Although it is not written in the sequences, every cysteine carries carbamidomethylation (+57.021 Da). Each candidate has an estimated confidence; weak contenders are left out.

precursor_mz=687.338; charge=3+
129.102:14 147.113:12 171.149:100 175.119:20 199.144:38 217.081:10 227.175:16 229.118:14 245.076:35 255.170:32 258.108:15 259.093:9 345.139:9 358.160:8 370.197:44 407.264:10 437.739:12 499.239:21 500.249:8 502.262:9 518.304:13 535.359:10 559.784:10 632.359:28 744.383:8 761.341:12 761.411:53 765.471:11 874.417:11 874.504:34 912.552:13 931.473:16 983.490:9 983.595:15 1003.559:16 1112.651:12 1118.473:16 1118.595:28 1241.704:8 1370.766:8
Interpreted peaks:
| m/z | ion |
|---|---|
| 147.113 | y1 +K |
| 407.264 | y3 +FL |
| 535.359 | y4 +K |
| 199.144 | b2 +VV |
| 129.102 | y1-H2O |
| 171.149 | a2 |
Peptide matches:
  VVSSTSEEEEAFTEKFLK 60%

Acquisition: Material from Homo sapiens was analysed. Sample conditions: clinical group: histologically normal; time: adult; material: frontal cortex; extract: basic reversed-phase peptide fractionation; method: basic reversed-phase fractionation, LTQ Orbitrap Elite; fraction: 20. Enzyme used for proteolysis: trypsin. Fragmentation was carried out by HCD.